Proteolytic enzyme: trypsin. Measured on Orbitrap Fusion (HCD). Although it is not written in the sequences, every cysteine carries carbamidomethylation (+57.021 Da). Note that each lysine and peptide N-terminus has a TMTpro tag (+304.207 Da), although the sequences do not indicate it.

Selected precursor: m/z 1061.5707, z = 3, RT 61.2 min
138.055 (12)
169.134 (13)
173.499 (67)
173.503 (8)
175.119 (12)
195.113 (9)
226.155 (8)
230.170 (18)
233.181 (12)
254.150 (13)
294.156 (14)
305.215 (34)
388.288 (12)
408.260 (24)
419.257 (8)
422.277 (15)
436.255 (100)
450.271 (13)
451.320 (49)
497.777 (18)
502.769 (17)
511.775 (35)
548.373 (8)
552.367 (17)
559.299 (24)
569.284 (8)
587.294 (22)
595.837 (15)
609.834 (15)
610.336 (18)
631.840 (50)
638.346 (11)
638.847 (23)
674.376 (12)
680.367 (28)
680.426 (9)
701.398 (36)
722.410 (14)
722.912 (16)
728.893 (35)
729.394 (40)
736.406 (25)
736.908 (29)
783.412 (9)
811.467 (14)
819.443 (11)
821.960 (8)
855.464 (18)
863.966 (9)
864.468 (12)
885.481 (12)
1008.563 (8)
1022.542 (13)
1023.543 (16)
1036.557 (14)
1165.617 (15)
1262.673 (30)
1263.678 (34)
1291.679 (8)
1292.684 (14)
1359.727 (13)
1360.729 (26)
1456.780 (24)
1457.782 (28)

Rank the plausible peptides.
MPPAPSHPVGPVPSAPPPPEQMQTK - 0.99

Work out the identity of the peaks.
195.113: internal PP | 254.150: internal PVG | 305.215: whole tag | 408.260: a1 | 436.255: b1 | 450.271: internal PVGPV | 451.320: y1 | 502.769: b7-H2O²⁺ | 511.775: b7²⁺ | 552.367: y2 | 587.294: internal PPAPSH | 609.834: b9²⁺ | 610.336: b9²⁺ iso1 | 631.840: y8²⁺ | 638.346: b10²⁺ | 680.367: y9²⁺ | 680.426: y3 | 701.398: b4 | 728.893: y10²⁺ | 729.394: y10²⁺ iso1 | 736.406: b12²⁺ | 736.908: b12²⁺ iso1 | 811.467: y4 | 819.443: b14-H2O²⁺ | 863.966: b15²⁺ | 864.468: b15²⁺ iso1 | 885.481: b6 | 1022.542: b7 | 1023.543: b7 iso1 | 1165.617: y7 | 1262.673: y8 | 1263.678: y8 iso1 | 1359.727: y9 | 1456.780: y10 | 1457.782: y10 iso1

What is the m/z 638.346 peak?
m/z 638.346 is labelled b10²⁺, which refers to the first 10 residues (MPPAPSHPVG), charge 2+.

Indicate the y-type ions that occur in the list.
y1, y2, y3, y4, y7, y8, y9 and y10.

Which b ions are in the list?
b1, b4, b6, b7, b9, b10, b12 and b15.